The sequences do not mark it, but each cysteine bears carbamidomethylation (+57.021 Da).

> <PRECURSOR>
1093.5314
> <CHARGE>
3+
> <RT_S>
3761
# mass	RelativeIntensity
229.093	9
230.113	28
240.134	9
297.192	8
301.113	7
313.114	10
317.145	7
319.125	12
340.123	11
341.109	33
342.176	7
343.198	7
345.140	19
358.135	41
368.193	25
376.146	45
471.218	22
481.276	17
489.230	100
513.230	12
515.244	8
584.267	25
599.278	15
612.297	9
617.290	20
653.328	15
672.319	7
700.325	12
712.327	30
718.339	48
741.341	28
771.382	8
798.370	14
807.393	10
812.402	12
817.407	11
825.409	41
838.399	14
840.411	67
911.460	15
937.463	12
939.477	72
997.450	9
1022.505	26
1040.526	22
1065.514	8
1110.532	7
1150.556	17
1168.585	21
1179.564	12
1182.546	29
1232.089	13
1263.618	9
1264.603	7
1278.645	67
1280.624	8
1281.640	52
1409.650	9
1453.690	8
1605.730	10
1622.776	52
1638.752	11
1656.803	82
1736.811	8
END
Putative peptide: SAGEPAAQIGDGQVQNVPAKEGEEVVTQIGDGQ 90%
PTMs: none | Theoretical neutral mass: 3277.5699 Da | Mass error: +0.8 ppm | Matched intensity: 57% | Backbone bonds with an ion: 15 of 32 | Protein: DUF7907 domain-containing protein (SMACR_01984, A0A8S8ZJS3) | Observed mass: 3277.572 Da
Labelled peaks: 319.125 -> y3, 376.146 -> y4, 489.230 -> y5, 617.290 -> y6, 718.339 -> y7, 817.407 -> y8, 1656.803 -> y16, 345.140 -> b4, 513.230 -> b6, 584.267 -> b7, 712.327 -> b8, 825.409 -> b9, 997.450 -> b11, 1182.546 -> b13, 1409.650 -> b15, 1622.776 -> b17, 301.113 -> y3-18, 358.135 -> y4-18, 471.218 -> y5-18, 599.278 -> y6-18, 700.325 -> y7-18, 771.382 -> y15-18^2+, 1040.526 -> y20-17^2+, 807.393 -> b9-18, 1605.730 -> b17-17, 317.145 -> a4, 230.113 -> int TQ, 240.134 -> int PAA, 297.192 -> int PAK, 342.176 -> int VQN, 343.198 -> int TQI, 368.193 -> int PAAQ, 481.276 -> int PAAQI, 612.297 -> int PAKEGE

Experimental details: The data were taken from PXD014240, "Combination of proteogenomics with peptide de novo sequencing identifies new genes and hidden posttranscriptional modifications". The sample material stems from Sordaria macrospora. The sample: strain: R19027 (wild type); genotype: wild type; genome: PRJNA391581; material: mycelium; time: 7 days; medium: BMM liquid medium; method: trypsin digestion, pH 8. The digesting enzyme was trypsin.